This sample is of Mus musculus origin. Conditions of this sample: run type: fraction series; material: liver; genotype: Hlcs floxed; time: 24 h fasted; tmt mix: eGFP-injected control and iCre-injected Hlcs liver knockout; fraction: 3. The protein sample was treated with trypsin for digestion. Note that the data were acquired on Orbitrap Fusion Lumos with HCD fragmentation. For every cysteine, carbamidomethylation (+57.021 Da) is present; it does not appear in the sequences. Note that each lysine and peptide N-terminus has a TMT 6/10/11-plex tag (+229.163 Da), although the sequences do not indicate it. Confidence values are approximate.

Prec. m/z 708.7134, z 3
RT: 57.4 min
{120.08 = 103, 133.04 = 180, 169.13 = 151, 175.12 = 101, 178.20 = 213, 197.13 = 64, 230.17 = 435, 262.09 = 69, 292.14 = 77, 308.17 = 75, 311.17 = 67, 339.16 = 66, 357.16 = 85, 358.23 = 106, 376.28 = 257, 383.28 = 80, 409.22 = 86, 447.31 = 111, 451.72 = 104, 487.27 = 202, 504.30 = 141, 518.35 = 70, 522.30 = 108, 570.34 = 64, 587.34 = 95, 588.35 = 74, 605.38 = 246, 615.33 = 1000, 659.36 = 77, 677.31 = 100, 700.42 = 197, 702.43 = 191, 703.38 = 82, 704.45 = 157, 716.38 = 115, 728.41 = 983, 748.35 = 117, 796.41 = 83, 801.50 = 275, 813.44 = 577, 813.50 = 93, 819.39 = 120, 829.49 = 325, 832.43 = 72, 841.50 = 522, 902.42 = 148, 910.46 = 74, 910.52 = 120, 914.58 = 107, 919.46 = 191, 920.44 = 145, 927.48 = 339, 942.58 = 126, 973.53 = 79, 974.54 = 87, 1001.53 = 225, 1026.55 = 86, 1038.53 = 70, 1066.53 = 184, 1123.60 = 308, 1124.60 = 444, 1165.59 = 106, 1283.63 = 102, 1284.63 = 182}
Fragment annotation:
mz,ion
175.12,y1
409.22,y3
522.30,y4
659.36,y5
716.38,y6
813.44,y7
927.48,y8
1026.55,y9
1123.60,y10
1283.63,y11
358.23,b1
487.27,b2
615.33,b3
728.41,b4
841.50,b5
1001.53,b6
504.30,y4-18
796.41,y7-17
910.46,y8-17
587.34,a3
700.42,a4
813.50,a5
973.53,a6
169.13,int(PV-28)
197.13,int(PV)
292.14,int(PGH)
308.17,int(GHL)
311.17,int(PVN)
357.16,int(CPV)
120.08,imm(F)
133.04,imm(C(cam))
230.17,intact tag
974.54,a6 iso1
Sequence: QEQLICPVNPGHLSFR (confidence 0.99)
Mods: only the fixed ones
Explained intensity: 60%
Bonds covered: 14 of 15
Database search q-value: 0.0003
Protein: Carboxypeptidase N subunit 2 (Cpn2, Q9DBB9)
Observed mass: 2123.118 Da